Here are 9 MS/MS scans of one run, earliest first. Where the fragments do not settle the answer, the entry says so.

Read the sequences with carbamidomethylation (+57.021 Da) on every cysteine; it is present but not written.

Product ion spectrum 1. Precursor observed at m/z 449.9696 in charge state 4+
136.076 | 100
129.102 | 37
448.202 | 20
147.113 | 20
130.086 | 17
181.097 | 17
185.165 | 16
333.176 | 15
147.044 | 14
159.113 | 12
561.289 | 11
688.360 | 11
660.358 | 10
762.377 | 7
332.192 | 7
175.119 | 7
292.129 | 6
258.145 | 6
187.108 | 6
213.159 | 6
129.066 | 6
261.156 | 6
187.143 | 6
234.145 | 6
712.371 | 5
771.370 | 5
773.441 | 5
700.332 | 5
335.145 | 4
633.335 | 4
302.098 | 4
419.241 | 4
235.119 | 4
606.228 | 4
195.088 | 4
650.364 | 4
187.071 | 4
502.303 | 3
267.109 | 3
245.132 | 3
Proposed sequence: YQGGHN(+0.98)AGHTLVIN(+0.98)GEK (leaning)
Peak annotations: 129.066 int. AG, 129.102 y1-H2O, 130.086 y1-NH3, 136.076 immonium Y, 147.113 y1, 185.165 int. LV-CO, 187.071 int. N(+0.98)A, 195.088 int. GH, 213.159 int. LV, 258.145 y2-H2O, 292.129 b2, 302.098 int. N(+0.98)GE, 333.176 y3, 448.202 y4, 561.289 y5, 660.358 y6, 773.441 y7

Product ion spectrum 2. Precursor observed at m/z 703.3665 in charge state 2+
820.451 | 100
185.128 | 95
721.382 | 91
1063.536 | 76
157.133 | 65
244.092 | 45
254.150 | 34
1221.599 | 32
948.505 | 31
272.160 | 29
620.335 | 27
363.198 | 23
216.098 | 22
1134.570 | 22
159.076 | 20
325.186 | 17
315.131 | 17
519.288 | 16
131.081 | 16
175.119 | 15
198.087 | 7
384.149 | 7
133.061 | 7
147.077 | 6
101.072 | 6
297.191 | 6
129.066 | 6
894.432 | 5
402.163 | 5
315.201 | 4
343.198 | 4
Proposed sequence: IASAN(+0.98)QVTTGVTSR (confident)
PTMs: deamidation on N5 | Monoisotopic mass: 1404.7209 Da | Mass error: -1.7 ppm | Bonds covered: 10 of 13 | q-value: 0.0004
Peak annotations: 101.072 immonium Q, 131.081 int. AS-CO, 157.133 a2, 159.076 int. AS, 175.119 y1, 185.128 b2, 216.098 int. N(+0.98)Q-CO, 244.092 int. N(+0.98)Q, 254.150 b3-H2O, 272.160 b3, 315.131 int. AN(+0.98)Q, 315.201 a4, 325.186 b4-H2O, 343.198 b4, 363.198 y3, 402.163 int. SAN(+0.98)Q, 519.288 y5, 620.335 y6, 721.382 y7, 820.451 y8, 948.505 y9, 1063.536 y10, 1134.570 y11, 1221.599 y12

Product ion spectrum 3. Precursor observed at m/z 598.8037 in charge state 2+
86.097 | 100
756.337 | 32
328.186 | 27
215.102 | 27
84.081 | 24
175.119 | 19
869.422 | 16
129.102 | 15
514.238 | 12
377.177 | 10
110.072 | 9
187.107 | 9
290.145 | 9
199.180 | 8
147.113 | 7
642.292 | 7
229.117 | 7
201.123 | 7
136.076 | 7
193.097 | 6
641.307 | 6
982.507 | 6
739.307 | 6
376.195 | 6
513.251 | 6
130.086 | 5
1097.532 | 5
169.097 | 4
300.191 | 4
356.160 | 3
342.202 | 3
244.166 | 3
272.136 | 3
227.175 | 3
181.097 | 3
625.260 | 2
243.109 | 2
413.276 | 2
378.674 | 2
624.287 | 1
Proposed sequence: VDLLNQHSN(+0.98)R (fairly confident); else VDLLN(+0.98)QHSNR (doubtful)
PTMs: deamidation on N9 | Monoisotopic mass: 1195.5945 Da | Mass error: -1.4 ppm | Bonds covered: 9 of 9 | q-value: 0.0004
Peak annotations (top candidate): 86.097 immonium L/I, 110.072 immonium H, 175.119 y1, 187.107 a2, 199.180 int. LL-CO, 201.123 int. DL-CO, 215.102 b2, 227.175 int. LL, 229.117 int. DL, 243.109 int. NQ, 272.136 y2-H2O, 290.145 y2, 300.191 a3, 328.186 b3, 342.202 int. DLL, 377.177 y3, 378.674 y6 2+, 514.238 y4, 624.287 y5-H2O, 642.292 y5, 739.307 y6-NH3, 756.337 y6, 869.422 y7, 982.507 y8, 1097.532 y9

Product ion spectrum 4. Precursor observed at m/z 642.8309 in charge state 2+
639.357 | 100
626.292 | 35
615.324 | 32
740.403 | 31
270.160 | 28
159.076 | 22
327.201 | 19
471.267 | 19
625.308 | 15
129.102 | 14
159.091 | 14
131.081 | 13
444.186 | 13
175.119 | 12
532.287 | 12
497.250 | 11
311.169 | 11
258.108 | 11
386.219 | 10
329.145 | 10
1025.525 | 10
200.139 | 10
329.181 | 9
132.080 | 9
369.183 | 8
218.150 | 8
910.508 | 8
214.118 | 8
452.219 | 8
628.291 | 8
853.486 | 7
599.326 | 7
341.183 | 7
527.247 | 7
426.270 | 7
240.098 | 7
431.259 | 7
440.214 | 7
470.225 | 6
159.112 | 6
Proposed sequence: SATN(+0.98)GLTPAPQAR (confident)
PTMs: deamidation on N4 | Monoisotopic mass: 1283.6470 Da | Mass error: +0.2 ppm | Bonds covered: 7 of 12 | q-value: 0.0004
Peak annotations: 131.081 a2, 159.076 b2, 175.119 y1, 471.267 y4, 527.247 b6-H2O, 628.291 b7-H2O, 639.357 y6, 740.403 y7, 853.486 y8, 910.508 y9

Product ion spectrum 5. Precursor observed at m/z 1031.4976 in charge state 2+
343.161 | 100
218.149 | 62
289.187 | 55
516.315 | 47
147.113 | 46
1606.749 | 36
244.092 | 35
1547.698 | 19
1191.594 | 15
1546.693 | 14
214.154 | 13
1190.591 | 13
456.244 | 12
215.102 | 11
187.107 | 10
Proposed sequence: VDQLSN(+0.98)DVNAMRSDVQAAK (leaning); else VDQLSNDVN(+0.98)AMRSDVQAAK (doubtful)
Peak annotations (top candidate): 147.113 y1, 187.107 a2, 215.102 b2, 218.149 y2, 244.092 int. DQ, 289.187 y3, 343.161 b3, 456.244 b4, 516.315 y5, 1190.591 y11, 1191.594 y11 isotope, 1546.693 b14, 1547.698 b14 isotope, 1606.749 y15

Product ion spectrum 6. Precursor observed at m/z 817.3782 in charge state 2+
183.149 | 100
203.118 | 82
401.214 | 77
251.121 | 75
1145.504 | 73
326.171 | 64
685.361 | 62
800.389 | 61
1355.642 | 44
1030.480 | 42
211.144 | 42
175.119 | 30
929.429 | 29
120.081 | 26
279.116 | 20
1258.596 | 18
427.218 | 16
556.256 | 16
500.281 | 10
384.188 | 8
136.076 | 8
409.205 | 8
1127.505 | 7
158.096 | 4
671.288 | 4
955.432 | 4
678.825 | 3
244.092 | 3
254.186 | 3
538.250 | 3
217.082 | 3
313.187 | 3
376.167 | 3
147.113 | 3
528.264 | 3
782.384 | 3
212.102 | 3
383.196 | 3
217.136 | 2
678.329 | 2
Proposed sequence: FMPLDTEN(+0.98)GQVPER (confident)
PTMs: deamidation on N8 | Monoisotopic mass: 1632.7454 Da | Mass error: -2.2 ppm | Bonds covered: 10 of 13 | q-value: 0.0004
Peak annotations: 120.081 immonium F, 175.119 y1, 183.149 int. PL-CO, 211.144 int. PL, 217.082 int. DT, 251.121 a2, 279.116 b2, 326.171 int. PLD, 376.167 b3, 384.188 y3-NH3, 401.214 y3, 427.218 int. PLDT, 500.281 y4, 671.288 int. PLDTEN(+0.98), 678.329 y12 2+, 685.361 y6, 782.384 y7-H2O, 800.389 y7, 929.429 y8, 1030.480 y9, 1127.505 y10-H2O, 1145.504 y10, 1258.596 y11, 1355.642 y12

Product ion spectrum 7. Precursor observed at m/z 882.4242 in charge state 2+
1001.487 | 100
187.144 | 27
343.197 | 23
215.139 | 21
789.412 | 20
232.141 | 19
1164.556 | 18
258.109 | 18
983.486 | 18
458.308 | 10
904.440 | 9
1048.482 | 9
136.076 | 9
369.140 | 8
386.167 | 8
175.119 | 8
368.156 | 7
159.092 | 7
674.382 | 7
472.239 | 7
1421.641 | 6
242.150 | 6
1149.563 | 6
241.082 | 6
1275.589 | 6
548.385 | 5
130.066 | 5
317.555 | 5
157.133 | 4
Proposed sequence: TLQEQYPN(+0.98)DTDLLGR (confident)
PTMs: deamidation on N8 | Monoisotopic mass: 1762.8374 Da | Mass error: -2.0 ppm | Bonds covered: 11 of 14 | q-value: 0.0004
Peak annotations: 136.076 immonium Y, 175.119 y1, 187.144 a2, 215.139 b2, 232.141 y2, 242.150 int. LQ, 258.109 int. QE, 343.197 b3, 368.156 int. QEQ-H2O, 386.167 int. QEQ, 458.308 y4, 472.239 b4, 674.382 y6, 789.412 y7, 904.440 y8, 983.486 y9-H2O, 1001.487 y9, 1164.556 y10, 1275.589 y11-NH3, 1421.641 y12

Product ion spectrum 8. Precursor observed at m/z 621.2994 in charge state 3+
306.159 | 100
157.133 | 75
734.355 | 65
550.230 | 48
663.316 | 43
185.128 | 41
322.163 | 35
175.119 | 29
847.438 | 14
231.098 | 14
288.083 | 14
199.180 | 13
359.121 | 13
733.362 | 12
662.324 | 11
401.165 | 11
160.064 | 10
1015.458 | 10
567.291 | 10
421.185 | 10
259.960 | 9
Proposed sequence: ALTEAN(+0.98)GDIELAIEN(+0.98)MR (fairly confident)
PTMs: deamidation on N6 and deamidation on N15 | Monoisotopic mass: 1860.8775 Da | Mass error: -0.6 ppm | Bonds covered: 8 of 16 | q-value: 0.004
Peak annotations: 157.133 a2, 175.119 y1, 185.128 b2, 231.098 int. TE, 288.083 int. N(+0.98)GD, 306.159 y2, 359.121 int. AN(+0.98)GD, 401.165 int. N(+0.98)GDI, 421.185 y3, 550.230 y4, 663.316 y5, 734.355 y6, 847.438 y7, 1015.458 b10

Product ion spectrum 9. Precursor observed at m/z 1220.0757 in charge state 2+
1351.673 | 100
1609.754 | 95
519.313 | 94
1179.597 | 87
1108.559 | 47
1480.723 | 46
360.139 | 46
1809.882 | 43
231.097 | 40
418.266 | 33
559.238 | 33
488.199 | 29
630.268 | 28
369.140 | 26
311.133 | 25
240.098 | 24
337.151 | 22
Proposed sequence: TEQ(+0.98)QAASLEETAASMEQ(+0.98)LTATVK (fairly confident)
PTMs: deamidation on Q3 and deamidation on Q17 | Monoisotopic mass: 2438.1370 Da | Mass error: -0.1 ppm | Bonds covered: 12 of 22 | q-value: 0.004
Peak annotations: 231.097 b2, 360.139 b3, 418.266 y4, 488.199 b4, 519.313 y5, 559.238 b5, 630.268 b6, 1108.559 y10, 1179.597 y11, 1351.673 y13, 1480.723 y14, 1609.754 y15, 1809.882 y17

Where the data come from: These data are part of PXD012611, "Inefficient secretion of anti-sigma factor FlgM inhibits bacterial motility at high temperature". Species sampled: Escherichia coli. The sample: run type: fraction series; material: cells; pool: peptides of all growth temperatures (37°C and 42°C); extract: high pH reversed-phase peptide fraction. Digestion: trypsin. Recorded on Q Exactive.